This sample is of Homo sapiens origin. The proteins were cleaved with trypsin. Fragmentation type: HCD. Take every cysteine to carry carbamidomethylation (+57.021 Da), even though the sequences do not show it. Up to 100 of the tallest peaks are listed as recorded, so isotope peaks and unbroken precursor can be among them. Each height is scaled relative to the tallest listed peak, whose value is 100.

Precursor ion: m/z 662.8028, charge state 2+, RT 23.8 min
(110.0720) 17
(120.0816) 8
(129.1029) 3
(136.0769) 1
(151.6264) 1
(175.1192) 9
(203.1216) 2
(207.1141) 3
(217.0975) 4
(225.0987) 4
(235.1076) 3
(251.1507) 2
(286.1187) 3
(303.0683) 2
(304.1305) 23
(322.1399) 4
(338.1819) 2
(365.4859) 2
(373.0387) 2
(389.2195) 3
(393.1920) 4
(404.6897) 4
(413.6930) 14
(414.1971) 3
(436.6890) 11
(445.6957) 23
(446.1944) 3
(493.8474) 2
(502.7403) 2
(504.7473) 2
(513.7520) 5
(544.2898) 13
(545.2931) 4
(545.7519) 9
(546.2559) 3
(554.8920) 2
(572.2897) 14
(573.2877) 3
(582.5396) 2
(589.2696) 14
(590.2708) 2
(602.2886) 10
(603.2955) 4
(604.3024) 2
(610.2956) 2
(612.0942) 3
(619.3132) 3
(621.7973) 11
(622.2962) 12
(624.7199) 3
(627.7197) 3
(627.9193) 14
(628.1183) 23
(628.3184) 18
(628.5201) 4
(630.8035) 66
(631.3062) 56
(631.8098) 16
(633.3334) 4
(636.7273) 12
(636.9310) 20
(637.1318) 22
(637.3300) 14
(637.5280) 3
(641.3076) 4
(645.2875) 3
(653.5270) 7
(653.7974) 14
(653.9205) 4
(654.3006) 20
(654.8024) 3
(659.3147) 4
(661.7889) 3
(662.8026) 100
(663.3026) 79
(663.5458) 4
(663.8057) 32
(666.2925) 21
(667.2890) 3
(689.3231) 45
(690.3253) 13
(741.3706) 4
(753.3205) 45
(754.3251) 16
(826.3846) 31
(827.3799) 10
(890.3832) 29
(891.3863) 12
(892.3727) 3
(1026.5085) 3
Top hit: FSSLHSGSEAM[+15.9949]R
Posterior probability: 0.99
Competing matches: none
PTMs: oxidation on M11 | Formula: C54H85N17O20S | Monoisotopic mass: 1323.5877 Da | Precursor error: +2.5 ppm | Matched intensity: 77% | Cleavages seen: 8 of 11 | Protein: POU domain, class 4, transcription factor 3 (POU4F3, Q15319) | Location: 21-32 | Protein's organism: Homo sapiens | Precursor neutral mass: 1323.591 Da | Residues whose order the peaks leave open: G7-E9, A10-M11
Peak annotations: y(1) = 175.12; y(3) = 393.19; y(6) = 666.29; y(7) = 753.32; y(8) = 890.38; y(8)++ = 445.70; y(10)++ = 545.75; y(11)++ = 589.27; b(2) = 235.11; b(3) = 322.14; b(5) = 572.29; b(6) = 659.31; y(6)-CH4SO = 602.29; y(7)-CH4SO = 689.32; y(8)-CH4SO = 826.38; y(8)-CH4SO++ = 413.69; y(8)-H2O++ = 436.69; y(10)-CH4SO++ = 513.75; b(2)-H2O = 217.10; b(3)-H2O = 304.13; b(6)-H2O = 641.31; a(2) = 207.11; a(5) = 544.29; p-CH4SO++ = 630.80; p-H2O++ = 653.80; p++ = 662.80; HS internal = 225.10; LH internal = 251.15; SLH internal = 338.18; imm H = 110.07; imm F = 120.08; y(8)-CH4SO++ M+1 = 414.20; y(8)++ M+1 = 446.19; a(5) M+1 = 545.29; y(10)++ M+1 = 546.26; b(5) M+1 = 573.29; y(6)-CH4SO M+1 = 603.30; y(6)-CH4SO M+2 = 604.30; p-CH4SO++ M+1 = 631.31; p-CH4SO++ M+2 = 631.81; p-H2O++ M+1 = 654.30; p-H2O++ M+2 = 654.80; p++ M+1 = 663.30; p++ M+2 = 663.81; y(7)-CH4SO M+1 = 690.33; y(7) M+1 = 754.33; y(8) M+1 = 891.39